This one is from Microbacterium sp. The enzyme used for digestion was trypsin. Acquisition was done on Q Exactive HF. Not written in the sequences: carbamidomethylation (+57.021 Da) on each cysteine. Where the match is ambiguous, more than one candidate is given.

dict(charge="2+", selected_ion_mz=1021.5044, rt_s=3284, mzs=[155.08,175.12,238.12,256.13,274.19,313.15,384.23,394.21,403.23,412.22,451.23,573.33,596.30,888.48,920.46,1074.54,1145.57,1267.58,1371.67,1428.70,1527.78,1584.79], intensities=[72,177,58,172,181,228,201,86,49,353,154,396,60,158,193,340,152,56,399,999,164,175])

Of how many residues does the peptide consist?
It contains 21 residues.

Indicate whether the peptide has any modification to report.
No modification to report.

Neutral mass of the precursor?
By the relation M = (m/z − 1.00728) × 2, M is 2040.994 Da.

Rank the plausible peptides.
* TTPGTGVGPEAGETVDGLEVR [99%]

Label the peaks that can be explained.
175.12 (y1), 274.19 (y2), 403.23 (y3), 573.33 (y5), 888.48 (y8), 1074.54 (y10), 1145.57 (y11), 1371.67 (y13), 1428.70 (y14), 1527.78 (y15), 1584.79 (y16), 920.46 (y19^2), 596.30 (b7-H2O), 155.08 (internal PG), 238.12 (internal TPG-H2O), 256.13 (internal TPG), 313.15 (internal PGTG), 412.22 (internal PGTGV)

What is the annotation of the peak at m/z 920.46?
mz=920.46; ion=y19^2; description=the last 19 residues (PGTGVGPEAGETVDGLEVR), charge 2+

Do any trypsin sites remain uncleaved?
No, none.

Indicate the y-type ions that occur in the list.
y1, y2, y3, y5, y8, y10, y11, y13, y14, y15, y16 and y19.

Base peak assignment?
The peak at m/z 1428.70 comes from y14, that is, the last 14 residues (GPEAGETVDGLEVR), charge 1+.